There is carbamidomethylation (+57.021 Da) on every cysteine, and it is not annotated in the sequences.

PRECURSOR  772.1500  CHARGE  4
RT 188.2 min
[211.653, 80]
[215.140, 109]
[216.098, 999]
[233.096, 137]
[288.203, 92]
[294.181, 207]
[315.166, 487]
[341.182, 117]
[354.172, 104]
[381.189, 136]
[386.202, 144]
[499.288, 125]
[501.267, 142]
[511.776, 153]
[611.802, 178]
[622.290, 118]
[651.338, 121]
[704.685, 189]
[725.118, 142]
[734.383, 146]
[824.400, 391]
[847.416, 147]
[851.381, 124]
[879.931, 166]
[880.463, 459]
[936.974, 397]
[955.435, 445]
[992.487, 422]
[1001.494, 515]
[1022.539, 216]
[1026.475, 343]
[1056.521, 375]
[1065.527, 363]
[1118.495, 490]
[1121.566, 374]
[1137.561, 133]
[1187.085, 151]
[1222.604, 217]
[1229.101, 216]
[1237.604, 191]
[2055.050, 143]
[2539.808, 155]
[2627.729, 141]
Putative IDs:
1. TNVALLTMLQEIGNHLAEDGSVKLDEFK (90%)
Elemental formula: C135H221N35O45S | Precursor error: -3.0 ppm | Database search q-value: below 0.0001 | From protein: U5 small nuclear ribonucleoprotein 200 kDa helicase (snrp-200, Q9U2G0) | Observed mass: 3084.571 Da
Labelled peaks: int LT (215.140), b2 (216.098), int TM (233.096), y2 (294.181), b3 (315.166), b4 (386.202), b5 (499.288), y9++ (511.776), y5 (651.338), y16++ (879.931), y18-NH3++ (992.487), y9 (1022.539), y19-NH3++ (1056.521), y20++ (1121.566), y10 (1137.561), y21++ (1187.085), y22-NH3++ (1229.101), y22++ (1237.604)

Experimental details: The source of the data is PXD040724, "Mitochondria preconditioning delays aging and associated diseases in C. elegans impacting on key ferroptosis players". The sample originates from Caenorhabditis elegans. Sample conditions: material: whole worms; extract: tryptic digest of worm lysate. enzyme=trypsin. Instrument used: Q Exactive.